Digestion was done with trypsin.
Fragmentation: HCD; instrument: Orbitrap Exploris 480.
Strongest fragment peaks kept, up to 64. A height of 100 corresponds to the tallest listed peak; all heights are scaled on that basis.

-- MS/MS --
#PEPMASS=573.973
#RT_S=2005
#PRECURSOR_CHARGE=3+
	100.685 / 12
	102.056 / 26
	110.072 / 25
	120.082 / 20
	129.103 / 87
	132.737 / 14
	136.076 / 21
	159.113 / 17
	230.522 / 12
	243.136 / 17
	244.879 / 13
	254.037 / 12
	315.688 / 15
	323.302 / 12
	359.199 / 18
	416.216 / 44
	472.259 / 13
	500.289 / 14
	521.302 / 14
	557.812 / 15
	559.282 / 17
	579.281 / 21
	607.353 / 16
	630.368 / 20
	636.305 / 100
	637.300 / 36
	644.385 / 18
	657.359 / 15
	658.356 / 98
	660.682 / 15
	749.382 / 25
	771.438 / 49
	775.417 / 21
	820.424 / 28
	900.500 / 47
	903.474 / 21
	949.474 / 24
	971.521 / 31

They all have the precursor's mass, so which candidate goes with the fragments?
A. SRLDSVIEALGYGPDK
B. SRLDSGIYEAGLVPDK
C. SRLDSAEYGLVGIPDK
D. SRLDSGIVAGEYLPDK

A, peptide SRLDSVIEALGYGPDK.

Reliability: 99%
Peak assignments: 636.31 = y6, 658.36 = b6, 129.10 = y1-18, 771.44 = b7, 900.50 = b8, 416.22 = y4, 971.52 = b9, 820.42 = y8, 102.06 = imm E, 749.38 = y7, 949.47 = y9, 579.28 = y5, 136.08 = imm Y, 359.20 = y3, 243.14 = int(IE), 559.28 = b5, 472.26 = b4